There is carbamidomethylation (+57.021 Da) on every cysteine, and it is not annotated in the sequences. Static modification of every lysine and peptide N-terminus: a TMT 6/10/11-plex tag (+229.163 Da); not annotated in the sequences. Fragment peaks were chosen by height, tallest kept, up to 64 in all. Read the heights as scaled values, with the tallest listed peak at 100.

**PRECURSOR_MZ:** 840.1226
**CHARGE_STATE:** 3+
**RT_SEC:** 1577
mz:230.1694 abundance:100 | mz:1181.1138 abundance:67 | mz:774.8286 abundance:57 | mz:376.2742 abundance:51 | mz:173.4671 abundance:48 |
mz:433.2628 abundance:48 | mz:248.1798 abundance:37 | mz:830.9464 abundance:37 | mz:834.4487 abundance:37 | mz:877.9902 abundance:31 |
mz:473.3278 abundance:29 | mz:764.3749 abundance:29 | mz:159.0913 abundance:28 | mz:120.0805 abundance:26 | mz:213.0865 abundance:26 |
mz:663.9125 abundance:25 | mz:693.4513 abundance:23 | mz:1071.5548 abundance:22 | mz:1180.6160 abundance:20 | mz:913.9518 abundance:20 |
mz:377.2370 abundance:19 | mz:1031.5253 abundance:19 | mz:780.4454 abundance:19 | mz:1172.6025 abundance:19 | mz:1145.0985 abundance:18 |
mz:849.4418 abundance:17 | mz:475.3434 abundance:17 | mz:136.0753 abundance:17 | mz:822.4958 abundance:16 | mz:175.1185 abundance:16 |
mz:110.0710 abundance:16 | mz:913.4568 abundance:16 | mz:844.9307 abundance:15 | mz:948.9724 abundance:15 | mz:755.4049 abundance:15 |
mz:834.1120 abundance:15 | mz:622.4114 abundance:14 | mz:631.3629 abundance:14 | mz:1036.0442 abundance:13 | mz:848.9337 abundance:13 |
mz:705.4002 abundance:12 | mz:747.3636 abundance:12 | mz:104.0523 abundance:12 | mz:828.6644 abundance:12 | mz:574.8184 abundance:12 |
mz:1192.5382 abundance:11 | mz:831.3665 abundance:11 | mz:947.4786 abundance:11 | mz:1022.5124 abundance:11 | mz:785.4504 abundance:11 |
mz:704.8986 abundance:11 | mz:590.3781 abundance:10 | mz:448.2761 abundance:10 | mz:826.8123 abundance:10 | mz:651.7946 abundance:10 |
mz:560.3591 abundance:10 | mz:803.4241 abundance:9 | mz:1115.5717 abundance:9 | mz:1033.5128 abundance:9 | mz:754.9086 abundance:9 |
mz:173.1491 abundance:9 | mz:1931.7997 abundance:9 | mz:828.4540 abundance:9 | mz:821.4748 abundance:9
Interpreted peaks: 376.2742 -> y1 | 475.3434 -> y2 | 622.4114 -> y3 | 693.4513 -> y4 | 822.4958 -> y5 | 590.3781 -> y6²⁺ | 663.9125 -> y7²⁺ | 785.4504 -> y9²⁺ | 877.9902 -> y11²⁺ | 1036.0442 -> y14²⁺ | 1071.5548 -> y15²⁺ | 377.2370 -> b1 | 448.2761 -> b2 | 764.3749 -> b5 | 1192.5382 -> b9 | 848.9337 -> b11²⁺ | 913.4568 -> b12²⁺ | 948.9724 -> b13²⁺ | 1022.5124 -> b14²⁺ | 834.1120 -> parent-H2O³⁺ | 834.4487 -> parent-NH3³⁺ | 120.0805 -> immonium F | 230.1694 -> intact tag | 849.4418 -> b11²⁺ M+1 | 913.9518 -> b12²⁺ M+1
Sequences that fit:
1. FANSDNANEFKEAFVK | 0.99
Chemical formula: C106[13C]12H179N24[15N]3O33; Monoisotopic mass: 2517.3472 Da; Precursor error: -0.5 ppm; Cleavages seen: 11 of 15; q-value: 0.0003; Species: Chaetomium thermophilum; Order taken from the database: N3-D5, N6-A7, N8-E9

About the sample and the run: The analysed material came from Thermochaetoides thermophila. Conditions of this sample: strain: CGMCC 3.17990; material: mycelium; medium: CCM medium; time: 3 days growth; temperature: 30, 50 and 55 °C mixed in one TMT set; fraction: 6. Protease used: trypsin. Run on Q Exactive Plus, fragmented with HCD.